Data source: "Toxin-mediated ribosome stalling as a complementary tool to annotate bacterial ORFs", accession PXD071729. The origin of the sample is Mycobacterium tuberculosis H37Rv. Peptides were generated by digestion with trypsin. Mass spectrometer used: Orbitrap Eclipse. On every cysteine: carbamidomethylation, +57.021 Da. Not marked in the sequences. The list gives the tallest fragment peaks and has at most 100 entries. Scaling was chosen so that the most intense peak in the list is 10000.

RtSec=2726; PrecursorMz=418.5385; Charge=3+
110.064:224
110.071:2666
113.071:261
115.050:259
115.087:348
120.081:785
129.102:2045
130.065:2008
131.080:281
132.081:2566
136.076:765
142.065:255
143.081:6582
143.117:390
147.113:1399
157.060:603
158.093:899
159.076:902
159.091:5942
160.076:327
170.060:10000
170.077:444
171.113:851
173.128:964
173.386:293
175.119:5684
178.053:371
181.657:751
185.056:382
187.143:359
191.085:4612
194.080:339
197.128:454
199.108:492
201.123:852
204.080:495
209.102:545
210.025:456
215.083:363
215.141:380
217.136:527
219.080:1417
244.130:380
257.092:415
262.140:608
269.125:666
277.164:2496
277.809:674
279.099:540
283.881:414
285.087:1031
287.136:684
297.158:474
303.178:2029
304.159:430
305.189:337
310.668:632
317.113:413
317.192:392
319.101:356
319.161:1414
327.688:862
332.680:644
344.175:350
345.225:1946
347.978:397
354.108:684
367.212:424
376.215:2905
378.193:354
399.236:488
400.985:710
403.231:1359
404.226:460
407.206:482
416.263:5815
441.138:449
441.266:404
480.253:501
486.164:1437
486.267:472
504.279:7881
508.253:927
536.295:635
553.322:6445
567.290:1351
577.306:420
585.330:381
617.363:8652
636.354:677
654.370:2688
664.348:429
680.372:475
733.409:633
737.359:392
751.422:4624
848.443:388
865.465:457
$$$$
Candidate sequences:
1) WDSNPTHAGLR: 0.99
Calculated monoisotopic mass: 1252.5949 Da | Share of listed intensity explained: 36% | Bonds covered: 7 of 10 | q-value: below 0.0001
Explained peaks:
| m/z | ion |
|---|---|
| 553.32 | y5 |
| 159.09 | imm. W |
| 416.26 | y4 |
| 175.12 | y1 |
| 751.42 | y7 |
| 376.22 | y7(2+) |
| 654.37 | y6 |
| 110.07 | imm. H |
| 277.16 | y5(2+) |
| 345.23 | y3 |
| 486.16 | b4-NH3 |
| 158.09 | y1-NH3 |
| 327.69 | y6(2+) |
| 636.35 | y6-H2O |
| 536.30 | y5-NH3 |
| 733.41 | y7-H2O |
| 399.24 | y4-NH3 |
| 407.21 | int PTHA |
| 865.47 | y8 |
| 367.21 | y7-H2O(2+) |
| 848.44 | y8-NH3 |